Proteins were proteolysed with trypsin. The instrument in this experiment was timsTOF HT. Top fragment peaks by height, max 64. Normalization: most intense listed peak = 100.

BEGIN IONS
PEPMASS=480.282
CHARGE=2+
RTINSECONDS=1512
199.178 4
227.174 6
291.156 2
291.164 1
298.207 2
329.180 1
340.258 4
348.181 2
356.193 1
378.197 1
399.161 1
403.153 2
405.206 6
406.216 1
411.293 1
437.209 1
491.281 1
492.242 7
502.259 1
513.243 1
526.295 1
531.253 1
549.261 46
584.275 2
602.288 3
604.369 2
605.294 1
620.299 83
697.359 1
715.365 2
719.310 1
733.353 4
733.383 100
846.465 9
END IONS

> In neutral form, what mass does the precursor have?
Multiplying (m/z − 1.00728) by 2 gives a neutral mass of 958.549 Da.

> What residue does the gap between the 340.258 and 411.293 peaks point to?
The match is alanine (A): gap 71.035, residue mass 71.037.

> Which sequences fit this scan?
LIIAGSGGSGK
Reliability: almost certain
Alternative assignments: none close

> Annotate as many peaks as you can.
y9 (733.383), y8 (620.299), y7 (549.261), y10 (846.465), y6 (492.242), y5 (405.206), b2 (227.174), a2 (199.178), b3 (340.258), y8-H2O (602.288), y9-H2O (715.365), y4 (348.181), y7-H2O (531.253), b4 (411.293), int. IAGS (329.180), y3 (291.164)